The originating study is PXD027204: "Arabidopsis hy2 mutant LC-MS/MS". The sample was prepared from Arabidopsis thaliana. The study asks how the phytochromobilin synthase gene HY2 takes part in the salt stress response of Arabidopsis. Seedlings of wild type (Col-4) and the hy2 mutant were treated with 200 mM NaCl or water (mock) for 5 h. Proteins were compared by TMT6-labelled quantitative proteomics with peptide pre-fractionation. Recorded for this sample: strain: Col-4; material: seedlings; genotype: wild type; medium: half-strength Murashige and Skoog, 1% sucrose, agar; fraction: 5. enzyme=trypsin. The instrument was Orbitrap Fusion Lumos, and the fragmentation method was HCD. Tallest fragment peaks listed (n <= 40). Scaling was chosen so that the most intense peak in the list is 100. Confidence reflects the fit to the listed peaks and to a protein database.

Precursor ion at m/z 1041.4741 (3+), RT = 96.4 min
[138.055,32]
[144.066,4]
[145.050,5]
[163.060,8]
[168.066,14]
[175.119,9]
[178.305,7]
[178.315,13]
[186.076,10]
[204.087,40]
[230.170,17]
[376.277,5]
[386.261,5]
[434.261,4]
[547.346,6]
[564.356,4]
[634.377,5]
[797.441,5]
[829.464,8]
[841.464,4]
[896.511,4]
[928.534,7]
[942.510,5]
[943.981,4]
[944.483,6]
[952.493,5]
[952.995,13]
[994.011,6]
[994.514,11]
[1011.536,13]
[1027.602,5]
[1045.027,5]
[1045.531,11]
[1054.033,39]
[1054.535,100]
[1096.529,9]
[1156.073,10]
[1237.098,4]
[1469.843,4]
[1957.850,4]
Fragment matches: 138.06 [ox HexNAc fragment], 144.07 [ox HexNAc fragment], 168.07 [ox HexNAc-2H2O], 175.12 [y_1], 186.08 [ox HexNAc-H2O], 204.09 [ox HexNAc], 230.17 [cleaved tag], 434.26 [b_2], 547.35 [b_3], 634.38 [b_4], 797.44 [b_5], 896.51 [b_6], 952.49 [Y0 2+], 953.00 [Y0 2+ 13C], 1011.54 [b_7], 1054.03 [Y1 2+], 1054.54 [Y1 2+ 13C]
Possible sequences:
* [TMT6plex]-FGLSYVDFAN[Glycan:HexNAc2Hex5]ITGDR isolated at M+2 - 90%
Modified residues: a TMT 6/10/11-plex tag on the N-terminus and an N-glycan of composition HexNAc2Hex5 on N10; Explained intensity: 68%; Cleavages seen: 7 of 14; Precursor neutral mass: 3121.400 Da (M+2 peak); Residues whose order the peaks leave open: F1-G2, F8-D14